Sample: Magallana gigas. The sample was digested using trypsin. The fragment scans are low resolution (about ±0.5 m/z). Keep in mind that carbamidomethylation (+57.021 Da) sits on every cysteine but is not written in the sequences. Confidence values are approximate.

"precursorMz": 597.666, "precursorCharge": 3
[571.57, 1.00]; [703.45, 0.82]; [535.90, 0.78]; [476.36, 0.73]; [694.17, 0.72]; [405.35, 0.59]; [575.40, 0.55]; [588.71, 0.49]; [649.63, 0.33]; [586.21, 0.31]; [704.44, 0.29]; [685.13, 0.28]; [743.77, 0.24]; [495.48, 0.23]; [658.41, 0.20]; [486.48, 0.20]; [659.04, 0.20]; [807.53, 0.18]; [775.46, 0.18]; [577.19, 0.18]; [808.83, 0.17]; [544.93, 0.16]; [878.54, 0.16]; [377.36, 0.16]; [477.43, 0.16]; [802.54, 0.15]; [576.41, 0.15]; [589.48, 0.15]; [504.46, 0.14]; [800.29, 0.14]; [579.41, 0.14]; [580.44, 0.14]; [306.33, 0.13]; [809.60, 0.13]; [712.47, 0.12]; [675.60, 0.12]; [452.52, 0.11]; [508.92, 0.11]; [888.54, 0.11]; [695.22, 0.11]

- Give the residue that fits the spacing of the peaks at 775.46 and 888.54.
  The residue matching the gap of 113.08 is leucine or isoleucine (L/I), residue mass 113.08.

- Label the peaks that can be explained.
  306.33	y2 +MR
405.35	y3 +V
476.36	y4 +A
575.40	y5 +V
703.45	y6 +Q
802.54	y7 +V
452.52	y8 2+ +T
508.92	y9 2+ +L
377.36	b3 +TFK
775.46	b7
888.54	b8 +L
495.48	b9 2+ +T
544.93	b10 2+ +V
694.17	b13 2+ +QVA
743.77	b14 2+ +V
486.48	b9-H2O 2+
535.90	b10-H2O 2+
649.63	b12-H2O 2+
685.13	b13-H2O 2+
658.41	b6-H2O or b12 2+
477.43	y4 iso1
576.41	y5 iso1
704.44	y6 iso1

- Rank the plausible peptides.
  TFKPDSVLTVQVAVMR, 99%

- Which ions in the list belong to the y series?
  y2, y3, y4, y5, y6, y7, y8 and y9.

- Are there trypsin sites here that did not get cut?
  No, none.

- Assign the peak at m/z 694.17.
  m/z 694.17 is assigned as b13 2+, that is, the first 13 residues (TFKPDSVLTVQVA), charge 2+.